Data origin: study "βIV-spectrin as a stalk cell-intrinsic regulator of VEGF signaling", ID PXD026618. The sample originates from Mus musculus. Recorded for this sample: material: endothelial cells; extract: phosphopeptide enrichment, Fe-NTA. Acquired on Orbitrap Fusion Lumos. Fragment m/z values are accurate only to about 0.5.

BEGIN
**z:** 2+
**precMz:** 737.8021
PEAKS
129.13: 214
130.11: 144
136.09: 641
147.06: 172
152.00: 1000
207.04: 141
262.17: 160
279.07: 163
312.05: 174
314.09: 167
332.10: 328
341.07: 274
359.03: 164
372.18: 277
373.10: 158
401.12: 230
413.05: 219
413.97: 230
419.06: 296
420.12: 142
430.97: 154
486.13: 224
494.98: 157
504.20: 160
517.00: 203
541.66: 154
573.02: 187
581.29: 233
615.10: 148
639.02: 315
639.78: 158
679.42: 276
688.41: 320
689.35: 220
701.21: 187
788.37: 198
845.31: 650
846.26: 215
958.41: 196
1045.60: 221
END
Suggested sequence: S[Phospho]FDSLGSQSSHSR - 90%; else SFDS[Phospho]LGSQSSHSR - 5%
Too few site-determining ions to place the modification firmly.
Modifications: phosphorylation on S1; Formula: C56H88N19O26P; Error: +0.7 ppm; Matched intensity: 30%; Bonds covered: 6 of 12; Source protein: Rho guanine nucleotide exchange factor 7 (Arhgef7, Q9ES28); Order not fixed by the main ion series: S1-S4, Q8-S9, S10-H11, S12-R13
Annotated peaks (top candidate):
  262.17 y2
  332.10 b3-H3PO4
  419.06 b4-H3PO4
  486.13 y4
  517.00 b4
  688.41 p-H3PO4++
  701.21 y6
  788.37 y7
  845.31 y8
  846.26 y8 M+1
  958.41 y9